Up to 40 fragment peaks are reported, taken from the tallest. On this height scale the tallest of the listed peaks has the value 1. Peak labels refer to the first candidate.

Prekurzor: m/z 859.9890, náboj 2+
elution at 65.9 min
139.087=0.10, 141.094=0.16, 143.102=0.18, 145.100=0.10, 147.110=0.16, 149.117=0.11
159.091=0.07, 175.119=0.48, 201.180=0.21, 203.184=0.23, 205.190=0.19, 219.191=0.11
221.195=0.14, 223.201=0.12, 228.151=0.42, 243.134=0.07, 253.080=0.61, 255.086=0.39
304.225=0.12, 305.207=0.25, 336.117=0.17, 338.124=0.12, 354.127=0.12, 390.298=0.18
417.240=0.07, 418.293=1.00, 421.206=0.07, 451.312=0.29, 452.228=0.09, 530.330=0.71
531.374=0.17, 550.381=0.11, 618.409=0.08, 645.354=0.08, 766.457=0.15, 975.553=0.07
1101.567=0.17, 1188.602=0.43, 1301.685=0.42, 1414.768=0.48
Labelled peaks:
175.119,y1
417.240,y3
530.330,y4
645.354,y5
1101.567,y9
1188.602,y10
1301.685,y11
418.293,b1
531.374,b2
618.409,b3
975.553,b6
390.298,a1
243.134,int LE
159.091,immonium W
Peptide candidates:
1. (itraq8)-LISGWNVDILER (prob. 0.99)
Calculated monoisotopic mass: 1717.9670 Da
Error: -2.1 ppm
Explained intensity: 44%
Cleavages seen: 8 of 11
Protein: Myomesin-3 (MYOM3, A0A4X1VZ22)
Location: 1168-1179
Organism: Sus scrofa
Precursor neutral mass: 1717.963 Da
Order not fixed by the main ion series: G4-N6, L10-E11

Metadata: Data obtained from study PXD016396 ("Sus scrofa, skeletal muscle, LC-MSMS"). Origin (species): Sus scrofa domesticus. Experimental condition: run type: fraction series; strain: Duroc x Landrace x Large White crossbred; material: longissimus dorsi skeletal muscle; multiplexed diets: control (1.31% lysine), lysine deficiency (0.83% lysine), lysine rescue, pooled reference; fraction: 8. Protease: trypsin. The instrument in this experiment was Orbitrap Fusion; ions were fragmented by HCD.